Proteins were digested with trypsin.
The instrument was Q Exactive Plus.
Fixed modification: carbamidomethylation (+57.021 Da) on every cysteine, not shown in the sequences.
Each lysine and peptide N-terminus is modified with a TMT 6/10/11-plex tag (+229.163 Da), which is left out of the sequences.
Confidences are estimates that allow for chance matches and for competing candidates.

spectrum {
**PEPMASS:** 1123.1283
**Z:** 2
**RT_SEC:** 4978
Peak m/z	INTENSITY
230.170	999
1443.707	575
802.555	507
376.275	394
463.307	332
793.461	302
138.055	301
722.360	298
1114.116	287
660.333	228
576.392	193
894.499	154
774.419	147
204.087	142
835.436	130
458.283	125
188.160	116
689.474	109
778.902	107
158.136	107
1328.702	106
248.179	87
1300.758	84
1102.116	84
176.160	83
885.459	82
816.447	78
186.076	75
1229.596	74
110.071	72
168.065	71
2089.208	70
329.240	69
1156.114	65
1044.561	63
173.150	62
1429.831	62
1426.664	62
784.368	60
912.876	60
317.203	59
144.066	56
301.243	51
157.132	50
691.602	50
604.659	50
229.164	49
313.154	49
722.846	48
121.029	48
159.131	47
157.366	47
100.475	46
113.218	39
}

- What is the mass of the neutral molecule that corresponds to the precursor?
  Mass (neutral) 2244.242 Da, computed as (m/z − 1.00728) × 2.

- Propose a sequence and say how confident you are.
  - VESDREHFVDLLLSK 0.99

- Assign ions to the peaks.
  {"110.071": "imm(H)", "230.170": "intact tag", "301.243": "a1", "329.240": "b1", "376.275": "y1", "458.283": "b2", "463.307": "y2", "576.392": "y3", "660.333": "b4", "689.474": "y4", "722.360": "b10(2+)", "778.902": "b11(2+)", "793.461": "y11(2+)", "802.555": "y5", "816.447": "b5", "835.436": "b12(2+)", "894.499": "y13(2+)", "1114.116": "p-18(2+)", "1229.596": "b8", "1300.758": "y9", "1328.702": "b9", "1426.664": "b10-17", "1429.831": "y10", "1443.707": "b10"}

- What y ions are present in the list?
  y1, y2, y3, y4, y5, y9, y10, y11 and y13.

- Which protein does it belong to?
  Alpha-1-acid glycoprotein (ORM1, Q3SZR3), residues 110 to 124; the same sequence is also encoded elsewhere (other genes: 1).

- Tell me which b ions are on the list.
  b1, b2, b4, b5, b8, b9, b10, b11 and b12.

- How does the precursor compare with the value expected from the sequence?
  The m/z should be 1123.1333 in theory, so the error is -4.4 ppm.